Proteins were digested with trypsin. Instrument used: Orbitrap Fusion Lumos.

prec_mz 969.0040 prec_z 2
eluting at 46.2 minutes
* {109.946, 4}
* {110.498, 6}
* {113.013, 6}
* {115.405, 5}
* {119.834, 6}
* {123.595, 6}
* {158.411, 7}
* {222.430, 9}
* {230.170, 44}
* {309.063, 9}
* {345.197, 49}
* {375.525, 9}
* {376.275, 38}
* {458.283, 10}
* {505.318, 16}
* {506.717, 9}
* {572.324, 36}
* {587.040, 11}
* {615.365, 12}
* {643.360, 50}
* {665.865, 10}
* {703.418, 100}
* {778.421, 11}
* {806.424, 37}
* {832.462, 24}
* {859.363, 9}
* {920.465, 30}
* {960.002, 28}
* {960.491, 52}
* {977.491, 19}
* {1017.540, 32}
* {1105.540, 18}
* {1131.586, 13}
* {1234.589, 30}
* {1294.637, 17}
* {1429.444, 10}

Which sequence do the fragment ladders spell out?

The precursor, m/z 969.0040 with charge state 2+, has neutral mass 1935.993 Da.

The y series goes from the C-terminus, and its starting value is water plus a proton (19.018):
y1 376.275: +357.257 = K(+229.16)
y2 505.318: +129.043 = E
y4 703.418: +198.100 = possibly P + T (order not shown)
y5 832.462: +129.044 = E
y7 1017.540: +185.078 = possibly A + N, or G + Q (order not shown)
y8 1131.586: +114.046 = N
y9 1294.637: +163.051 = Y
MH+ minus the last y ion: 642.36 = unidentified residues

The b-ion series, read from the N-terminus, with a start of 1.007 (one proton):
b1 345.197: +344.190 = D with the terminal +229.16
b2 458.283: +113.086 = L/I
b3 572.324: +114.041 = N
b4 643.360: +71.036 = A
b5 806.424: +163.064 = Y
b6 920.465: +114.041 = N
b7 977.491: +57.026 = G
b8 1105.540: +128.049 = Q
b9 1234.589: +129.049 = E

Together the steps give (+229.16)-DLNAYNGQE(198.100 Da)EK(+229.16), with each open stretch written as its mass. Any L could be I.

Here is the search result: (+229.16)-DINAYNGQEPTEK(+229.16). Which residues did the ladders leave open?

- PT: calculated 198.100, observed 198.100
Calculated mass 1935.994 Da; observed 1935.993 Da.

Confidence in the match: 99%
Labelled peaks: 230.17 = cleaved tag; 345.20 = b1; 376.28 = y1; 458.28 = b2; 505.32 = y2; 572.32 = b3; 615.37 = a4; 643.36 = b4; 703.42 = y4; 806.42 = b5; 832.46 = y5; 920.47 = b6; 960.00 = parent-H2O^2; 960.49 = parent-NH3^2; 977.49 = b7; 1017.54 = y7; 1105.54 = b8; 1131.59 = y8; 1234.59 = b9; 1294.64 = y9